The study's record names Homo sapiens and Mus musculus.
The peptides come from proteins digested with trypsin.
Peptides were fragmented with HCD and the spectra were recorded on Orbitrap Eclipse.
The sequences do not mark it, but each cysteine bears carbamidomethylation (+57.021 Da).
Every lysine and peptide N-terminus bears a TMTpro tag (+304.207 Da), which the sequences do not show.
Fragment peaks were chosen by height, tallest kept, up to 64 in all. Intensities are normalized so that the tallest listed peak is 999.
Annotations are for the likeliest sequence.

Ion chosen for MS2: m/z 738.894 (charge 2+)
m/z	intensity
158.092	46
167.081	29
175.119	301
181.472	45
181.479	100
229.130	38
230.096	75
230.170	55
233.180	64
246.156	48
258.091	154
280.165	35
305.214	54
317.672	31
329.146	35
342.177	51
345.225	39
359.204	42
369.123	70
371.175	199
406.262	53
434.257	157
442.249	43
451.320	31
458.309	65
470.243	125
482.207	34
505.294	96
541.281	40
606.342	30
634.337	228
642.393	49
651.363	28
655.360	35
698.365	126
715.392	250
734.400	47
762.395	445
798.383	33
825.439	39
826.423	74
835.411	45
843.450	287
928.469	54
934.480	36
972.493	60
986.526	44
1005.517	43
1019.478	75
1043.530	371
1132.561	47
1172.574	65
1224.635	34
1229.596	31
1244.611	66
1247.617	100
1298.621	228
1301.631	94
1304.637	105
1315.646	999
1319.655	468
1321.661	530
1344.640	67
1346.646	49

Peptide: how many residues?
Number of residues: 10.

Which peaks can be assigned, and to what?
- 158.092: y(1)-NH3
- 175.119: y(1)
- 229.130: y(2)-NH3
- 246.156: y(2)
- 305.214: cleaved tag
- 329.146: internal-AEQ
- 345.225: y(3)
- 371.175: internal-PCL
- 406.262: a(1)
- 434.257: b(1)
- 458.309: y(4)
- 470.243: internal-PCLV
- 505.294: b(2)
- 541.281: internal-PCLVA
- 606.342: a(3)
- 634.337: b(3)
- 698.365: y(6)-NH3
- 715.392: y(6)
- 734.400: a(4)
- 762.395: b(4)
- 826.423: y(7)-NH3
- 843.450: y(7)
- 972.493: y(8)
- 1019.478: b(6)
- 1043.530: y(9)
- 1132.561: b(7)

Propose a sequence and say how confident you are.
EAEQPCLVAR (0.99)

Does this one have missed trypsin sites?
No site was missed.

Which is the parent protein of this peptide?
Opioid growth factor receptor (Ogfr, Q99PG2, Mus musculus), residues 411 to 420.

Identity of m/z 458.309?
What appears at m/z 458.309 is y(4), namely the last 4 residues (LVAR), charge 1+.

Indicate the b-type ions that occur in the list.
b1, b2, b3, b4, b6 and b7.